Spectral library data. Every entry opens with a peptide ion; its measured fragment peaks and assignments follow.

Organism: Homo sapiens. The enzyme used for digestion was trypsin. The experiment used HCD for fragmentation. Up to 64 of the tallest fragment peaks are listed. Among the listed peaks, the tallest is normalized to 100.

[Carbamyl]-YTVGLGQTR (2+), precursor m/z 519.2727
101.07 ... 3 "imm(Q)"
104.05 ... 4
110.07 ... 6
112.09 ... 2 "imm(R-17)"
120.08 ... 6
129.10 ... 7
130.09 ... 2
133.09 ... 30
136.08 ... 46 "imm(Y)"
143.12 ... 5 "GL-28 internal"
147.11 ... 4
158.09 ... 3 "y1-17"
167.06 ... 4
171.11 ... 4 "GL internal"
173.13 ... 12 "TV-28 internal"
175.09 ... 5
175.12 ... 18 "y1"
177.11 ... 9
179.08 ... 37 "a1"
183.11 ... 5 "TV-18 internal"
186.09 ... 2 "GQ internal"
192.10 ... 4
201.12 ... 4 "TV internal"
207.08 ... 31 "b1"
212.10 ... 3
230.08 ... 3
237.12 ... 7
247.11 ... 15
258.14 ... 4 "TVG internal"
259.14 ... 5 "y2-17"
262.12 ... 4
265.12 ... 7
276.17 ... 4 "y2"
280.13 ... 3 "a2"
290.11 ... 33 "b2-18"
299.06 ... 12
301.15 ... 2
308.12 ... 20 "b2"
318.18 ... 7
338.18 ... 3
344.97 ... 2
361.19 ... 6
389.18 ... 7 "b3-18"
404.23 ... 3 "y3"
407.19 ... 3 "b3"
424.26 ... 4
444.22 ... 3 "y4-17"
461.25 ... 36 "y4"
464.21 ... 4 "b4"
564.28 ... 6
574.33 ... 16 "y5"
596.32 ... 2
614.32 ... 5 "y6-17"
631.35 ... 100 "y6"
637.31 ... 3
675.36 ... 4
676.37 ... 4
677.36 ... 3
730.42 ... 36 "y7"
793.39 ... 5
831.47 ... 23 "y8"
835.43 ... 5
841.45 ... 9
906.47 ... 3
Confidence: secure

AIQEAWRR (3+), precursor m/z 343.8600
110.07 ... 8
112.09 ... 2 "imm(R-17)"
115.09 ... 6
120.08 ... 5
129.10 ... 7
130.09 ... 2
136.08 ... 5
143.08 ... 5
143.12 ... 7
147.11 ... 2
150.99 ... 9
157.11 ... 2 "y1-18"
157.13 ... 64 "a2"
159.09 ... 7 "imm(W)"
173.13 ... 2
175.12 ... 26 "y1"
185.13 ... 6 "b2"
185.17 ... 4
195.08 ... 2
195.09 ... 2
197.13 ... 5
199.18 ... 2
212.10 ... 4
213.09 ... 2
230.08 ... 3
232.14 ... 5
240.10 ... 2
241.08 ... 4
249.10 ... 2
251.10 ... 5
257.98 ... 2
276.17 ... 7
280.13 ... 2
282.98 ... 11
284.01 ... 8
284.98 ... 4
286.16 ... 2 "y4-17(2+)"
294.67 ... 12 "y4(2+)"
302.99 ... 10
314.19 ... 6 "y2-17"
350.19 ... 2 "y5-18(2+)"
359.20 ... 13 "y5(2+)"
393.74 ... 2
405.21 ... 4
405.71 ... 11
414.22 ... 26 "y6-18(2+)"
414.71 ... 49 "y6-17(2+)"
423.23 ... 100 "y6(2+)"
444.28 ... 13
457.19 ... 2
458.31 ... 4
472.29 ... 6
476.29 ... 8
479.77 ... 21 "y7(2+)"
500.28 ... 8 "y3-17"
517.30 ... 6 "y3"
543.35 ... 6
571.32 ... 9 "y4-17"
588.34 ... 4 "y4"
614.39 ... 2
671.33 ... 4
672.33 ... 2
689.35 ... 3
700.36 ... 2 "y5-17"
Confidence: secure

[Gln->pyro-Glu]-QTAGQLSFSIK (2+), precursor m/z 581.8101
129.07 ... 4 "AG internal"
130.09 ... 4 "y1-17"
147.11 ... 16 "y1"
159.77 ... 1
169.06 ... 2
169.68 ... 2
173.13 ... 2
175.57 ... 1
186.09 ... 16 "GQ internal"
213.09 ... 2 "b2"
225.68 ... 2
238.12 ... 13
255.02 ... 3
257.13 ... 27 "AGQ internal"
260.20 ... 10 "y2"
266.11 ... 10 "b3-18"
284.01 ... 8
284.13 ... 13 "b3"
286.48 ... 2
294.95 ... 4
312.86 ... 2
315.04 ... 21
341.15 ... 22 "b4"
347.23 ... 16 "y3"
358.17 ... 25 "TAGQ internal"
369.23 ... 2
370.54 ... 2
402.74 ... 3 "y7-18(2+)"
411.74 ... 3 "y7(2+)"
412.24 ... 4
429.97 ... 2
431.74 ... 9 "y8-17(2+)"
440.25 ... 2 "y8(2+)"
451.20 ... 3 "b5-18"
452.42 ... 2
453.97 ... 2
454.98 ... 9
455.97 ... 3
464.96 ... 11
467.26 ... 7 "y9-17(2+)"
469.20 ... 52 "b5"
475.77 ... 11 "y9(2+)"
475.93 ... 3
479.97 ... 4
487.97 ... 3
494.30 ... 18 "y4"
497.00 ... 14
505.99 ... 3
507.98 ... 3
548.32 ... 2
565.27 ... 4 "b6-17"
572.80 ... 4 "prec-18(2+)"
651.31 ... 5 "b7-18"
669.33 ... 3 "b7"
694.42 ... 100 "y6"
798.38 ... 4 "b8-18"
822.47 ... 9 "y7"
862.47 ... 10 "y8-17"
863.46 ... 3
879.50 ... 12 "y8"
1074.73 ... 3
Confidence: secure

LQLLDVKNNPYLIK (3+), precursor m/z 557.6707
110.07 ... 5
120.08 ... 7
129.10 ... 46 "y1-18"
130.09 ... 14 "y1-17"
131.12 ... 58
136.08 ... 13 "imm(Y)"
147.11 ... 34 "y1"
173.13 ... 17
187.11 ... 7
197.13 ... 8
199.18 ... 26 "LL-28 internal"
201.12 ... 17 "LD-28 internal"
208.10 ... 15
214.16 ... 12 "a2"
217.08 ... 6
225.13 ... 37 "b2-17"
227.18 ... 16 "LL internal"
228.17 ... 5 "VK internal"
229.12 ... 8 "LD internal"
235.12 ... 8
242.15 ... 100 "b2"
249.16 ... 13 "YL-28 internal"
253.13 ... 12
260.20 ... 24 "y2"
277.16 ... 14 "YL internal"
342.21 ... 25 "LLD internal"
355.24 ... 16 "b3"
373.28 ... 10 "y3"
374.21 ... 9 "PYL internal"
413.28 ... 8
453.24 ... 8
470.26 ... 5 "QLLD internal"
495.30 ... 15 "y8(2+)"
496.26 ... 9
514.31 ... 6
515.30 ... 9
544.83 ... 39 "y9(2+)"
602.35 ... 25 "y10(2+)"
613.28 ... 7
624.32 ... 9
633.41 ... 24 "y5"
658.89 ... 33 "y11(2+)"
673.39 ... 15
706.92 ... 5 "y12-17(2+)"
707.42 ... 6 "y12-17(2+) isotope"
715.43 ... 67 "y12(2+)"
730.40 ... 11
747.45 ... 13 "y6"
770.46 ... 8 "y13-18(2+)"
770.95 ... 31 "y13-17(2+)"
779.46 ... 9 "y13(2+)"
779.96 ... 10 "y13(2+) isotope"
784.43 ... 6
797.46 ... 9
801.45 ... 12
839.46 ... 7
861.49 ... 41 "y7"
914.54 ... 10
944.49 ... 6
989.59 ... 24 "y8"
1057.57 ... 10
1088.65 ... 9 "y9"
1170.66 ... 7
1203.69 ... 13 "y10"
Confidence: secure

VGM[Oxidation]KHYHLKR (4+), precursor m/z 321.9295
110.07 ... 29 "imm(H)"
112.09 ... 3 "imm(R-17)"
113.07 ... 10
124.04 ... 18
129.10 ... 62 "a2"
130.09 ... 12
136.08 ... 7 "imm(Y)"
141.07 ... 21
147.11 ... 14
175.12 ... 28 "y1"
188.04 ... 7
199.18 ... 3
205.06 ... 4 "GM[Oxidation] internal"
208.65 ... 4 "y3(2+)"
231.12 ... 13
251.15 ... 4 "HL internal"
260.20 ... 8
269.16 ... 3
273.13 ... 7 "HY-28 internal"
277.18 ... 19 "y4(2+)"
288.49 ... 7
297.82 ... 3
301.13 ... 12 "HY internal"
303.21 ... 15 "y2"
304.93 ... 3
316.68 ... 15
316.94 ... 25
319.80 ... 5
327.86 ... 3 "y7(3+)"
339.68 ... 6
349.53 ... 3
353.67 ... 12
355.54 ... 12
358.71 ... 19 "y5(2+)"
362.87 ... 6
365.54 ... 3
368.18 ... 3
368.88 ... 6
371.68 ... 5
374.55 ... 100
376.69 ... 8
376.87 ... 8 "y8(3+)"
379.55 ... 4
384.89 ... 4
385.22 ... 6
385.67 ... 5
388.21 ... 6
389.88 ... 5
390.69 ... 6
395.88 ... 67 "y9(3+)"
410.22 ... 3
416.30 ... 30 "y3"
427.24 ... 53 "y6(2+)"
432.23 ... 8 "b4"
446.23 ... 9
452.21 ... 4
454.74 ... 3
482.78 ... 5 "y7-17(2+)"
491.29 ... 27 "y7(2+)"
502.77 ... 3
514.27 ... 3
553.36 ... 18 "y4"
716.42 ... 15 "y5"
853.48 ... 3 "y6"
Confidence: secure